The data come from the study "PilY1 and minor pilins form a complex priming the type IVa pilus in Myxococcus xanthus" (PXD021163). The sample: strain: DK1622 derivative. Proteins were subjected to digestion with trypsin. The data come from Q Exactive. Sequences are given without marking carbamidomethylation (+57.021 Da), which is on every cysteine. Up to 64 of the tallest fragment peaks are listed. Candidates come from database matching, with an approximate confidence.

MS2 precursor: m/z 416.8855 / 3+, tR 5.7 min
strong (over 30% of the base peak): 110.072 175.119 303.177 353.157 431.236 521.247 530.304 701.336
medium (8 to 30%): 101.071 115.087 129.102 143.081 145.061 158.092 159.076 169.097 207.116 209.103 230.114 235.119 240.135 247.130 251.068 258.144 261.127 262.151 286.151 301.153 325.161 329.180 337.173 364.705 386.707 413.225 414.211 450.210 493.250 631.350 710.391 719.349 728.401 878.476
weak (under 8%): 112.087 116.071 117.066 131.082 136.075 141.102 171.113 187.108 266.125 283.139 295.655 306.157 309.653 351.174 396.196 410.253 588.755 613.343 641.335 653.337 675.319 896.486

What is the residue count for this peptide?
Peptide length = 12 residues.

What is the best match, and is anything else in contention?
SGAHPAPTVQQR
Est. probability: 99%
Competing matches: none close

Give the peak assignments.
{"y1+": 175.119, "y2+": 303.177, "y3+": 431.236, "y4+": 530.304, "y5+": 631.350, "y6+": 728.401, "y6++": 364.705, "y8+": 896.486, "b2+": 145.061, "b4+": 353.157, "b5+": 450.210, "b6+": 521.247, "b6++": 261.127, "b7++": 309.653, "b8+": 719.349, "y1-NH3+": 158.092, "y2-NH3+": 286.151, "y3-H2O+": 413.225, "y3-NH3+": 414.211, "y5-H2O+": 613.343, "y6-H2O+": 710.391, "y8-H2O+": 878.476, "b8-H2O+": 701.336, "b8-H2O++": 351.174, "a2+": 117.066, "a4+": 325.161, "a6+": 493.250, "PA-CO internal": 141.102, "PA internal": 169.097, "AH internal": 209.103, "HP internal": 235.119, "GAH internal": 266.125, "AHP internal": 306.157, "TVQ internal": 329.180, "imm. Q": 101.071, "imm. H": 110.072, "imm. R-NH3": 112.087}

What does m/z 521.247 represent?
m/z 521.247 is due to b6+, that is, the first 6 residues (SGAHPA), charge 1+.

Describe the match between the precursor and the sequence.
Calculated m/z: 416.8863; error: -1.9 ppm.

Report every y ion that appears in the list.
y1, y2, y3, y4, y5, y6 and y8.